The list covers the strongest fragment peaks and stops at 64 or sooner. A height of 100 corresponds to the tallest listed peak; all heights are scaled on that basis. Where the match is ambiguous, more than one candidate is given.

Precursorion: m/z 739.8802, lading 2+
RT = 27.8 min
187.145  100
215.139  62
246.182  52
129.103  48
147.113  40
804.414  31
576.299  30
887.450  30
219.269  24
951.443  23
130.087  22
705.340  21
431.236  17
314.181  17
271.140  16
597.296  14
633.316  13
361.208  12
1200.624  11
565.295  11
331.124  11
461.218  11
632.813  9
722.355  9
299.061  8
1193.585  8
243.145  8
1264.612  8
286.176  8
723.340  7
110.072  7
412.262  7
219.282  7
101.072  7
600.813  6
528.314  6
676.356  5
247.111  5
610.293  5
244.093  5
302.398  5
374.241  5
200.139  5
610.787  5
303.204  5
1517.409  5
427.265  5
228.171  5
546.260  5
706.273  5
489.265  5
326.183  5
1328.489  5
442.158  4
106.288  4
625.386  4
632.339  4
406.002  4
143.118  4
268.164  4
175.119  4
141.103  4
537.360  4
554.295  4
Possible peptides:
* TLAK[+114.0429]M[+15.9949]VESQDVK 99%
Precursor error: +0.8 ppm; Backbone bonds with an ion: 10 of 11; Measured neutral mass: 1477.746 Da
Ion assignments: 147.113 is y1+ +K, 246.182 is y2+ +V, 361.208 is y3+ +D, 489.265 is y4+ +Q, 576.299 is y5+ +S, 705.340 is y6+ +E, 804.414 is y7+ +V, 951.443 is y8+ +M[+15.9949], 1193.585 is y9+ +K[+114.0429], 597.296 is y9++, 1264.612 is y10+ +A, 632.813 is y10++, 215.139 is b2+ +TL, 286.176 is b3+ +A, 528.314 is b4+ +K[+114.0429], 129.103 is y1-H2O+, 130.087 is y1-NH3+, 228.171 is y2-H2O+, 887.450 is y8-CH4SO+, 565.295 is y9-CH4SO++, 1200.624 is y10-CH4SO+, 600.813 is y10-CH4SO++, 268.164 is b3-H2O+, 187.145 is a2+, 244.093 is internal-QD, 247.111 is internal-M[+15.9949]V, 314.181 is internal-AK[+114.0429], 331.124 is internal-SQD, 427.265 is internal-LAK[+114.0429], 461.218 is internal-AK[+114.0429]M[+15.9949], 101.072 is imm(Q), 633.316 is y10++ M+1

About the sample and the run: Sample from Homo sapiens. Recorded for this sample: strain: U2OS; material: cells; treatment: MG132 (proteasome inhibitor); dose: 10 µM; time: 4 h; medium: DMEM with 10% fetal bovine serum; extract: diGly (K-ε-GG) antibody enrichment; fraction: pool P1. The protease used was trypsin. The spectra come from Q Exactive, and fragmentation was by HCD.